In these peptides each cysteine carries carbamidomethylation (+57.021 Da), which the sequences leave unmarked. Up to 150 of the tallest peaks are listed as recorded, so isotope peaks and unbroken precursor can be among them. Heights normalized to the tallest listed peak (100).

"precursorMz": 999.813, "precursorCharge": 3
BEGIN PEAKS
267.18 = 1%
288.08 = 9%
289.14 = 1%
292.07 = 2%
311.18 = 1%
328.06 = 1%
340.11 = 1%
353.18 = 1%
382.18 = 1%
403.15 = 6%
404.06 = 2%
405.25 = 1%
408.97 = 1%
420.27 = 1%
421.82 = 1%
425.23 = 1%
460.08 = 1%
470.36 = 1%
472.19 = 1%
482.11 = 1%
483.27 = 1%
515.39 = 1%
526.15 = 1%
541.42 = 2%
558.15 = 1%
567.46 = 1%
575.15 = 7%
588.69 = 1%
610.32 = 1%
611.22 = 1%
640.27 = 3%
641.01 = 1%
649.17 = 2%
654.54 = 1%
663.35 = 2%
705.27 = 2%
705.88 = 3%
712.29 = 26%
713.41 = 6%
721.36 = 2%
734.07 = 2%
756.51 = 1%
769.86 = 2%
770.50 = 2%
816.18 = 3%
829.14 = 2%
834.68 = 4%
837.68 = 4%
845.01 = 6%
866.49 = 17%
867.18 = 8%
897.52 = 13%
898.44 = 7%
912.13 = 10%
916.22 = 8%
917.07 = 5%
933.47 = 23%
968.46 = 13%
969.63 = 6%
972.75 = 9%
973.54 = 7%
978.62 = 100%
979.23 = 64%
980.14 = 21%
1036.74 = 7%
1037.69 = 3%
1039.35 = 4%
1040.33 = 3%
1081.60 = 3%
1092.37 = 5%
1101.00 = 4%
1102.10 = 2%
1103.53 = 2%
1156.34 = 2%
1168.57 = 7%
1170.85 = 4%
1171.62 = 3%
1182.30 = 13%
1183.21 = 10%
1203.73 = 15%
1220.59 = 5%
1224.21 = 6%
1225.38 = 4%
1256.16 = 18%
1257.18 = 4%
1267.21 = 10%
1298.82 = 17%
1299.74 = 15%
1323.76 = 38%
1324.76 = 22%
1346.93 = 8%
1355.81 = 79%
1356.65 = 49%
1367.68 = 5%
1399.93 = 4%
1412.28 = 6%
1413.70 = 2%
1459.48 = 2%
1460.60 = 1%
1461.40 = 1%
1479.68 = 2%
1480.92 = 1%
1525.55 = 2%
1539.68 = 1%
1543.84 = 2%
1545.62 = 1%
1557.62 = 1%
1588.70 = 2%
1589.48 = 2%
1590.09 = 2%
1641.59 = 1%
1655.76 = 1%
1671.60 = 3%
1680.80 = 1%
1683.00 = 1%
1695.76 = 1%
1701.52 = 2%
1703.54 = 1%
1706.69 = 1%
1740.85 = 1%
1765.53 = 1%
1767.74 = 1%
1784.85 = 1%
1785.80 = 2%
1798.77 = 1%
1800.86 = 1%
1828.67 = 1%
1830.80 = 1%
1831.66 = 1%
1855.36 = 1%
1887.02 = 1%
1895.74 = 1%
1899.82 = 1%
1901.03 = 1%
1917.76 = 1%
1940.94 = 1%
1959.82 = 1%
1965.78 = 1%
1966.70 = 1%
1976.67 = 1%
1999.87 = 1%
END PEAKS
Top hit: AEAESM(ox)YQIKYEELQSLAGKHGDDLR, probability 99%
Modified residues: oxidation on M6
Intensity explained: 34%
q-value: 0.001
Marked peaks:
ion	m/z
b24++	1355.81
y6+	712.29
y24+++	933.47
y22+++	866.49
y9+	968.46
y20++	1182.30
y8+	897.52
y2+	288.08
b24-H2O++ or b24-NH3++	1346.93
y16++	916.22
y8+ iso1	898.44
y18++	1036.74
y5+	575.15
y11+	1168.57
b25++	1412.28
y9+ iso1	969.63
y6+ iso1	713.41
y3+	403.15
b9+	1039.35
y15++	834.68
y21+++	837.68
b9+ iso1	1040.33
y10+	1081.60
b12+	1459.48
y14++	769.86
y13++	705.27
y3+ iso1	404.06
b12+ iso1	1460.60

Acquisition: This sample is of Homo sapiens origin. Sample conditions: strain: MCF-7; material: cells; extract: immunoprecipitate, in-gel trypsin digest. Enzyme used for proteolysis: trypsin. Low-resolution MS/MS; allow 0.5 m/z on fragment masses.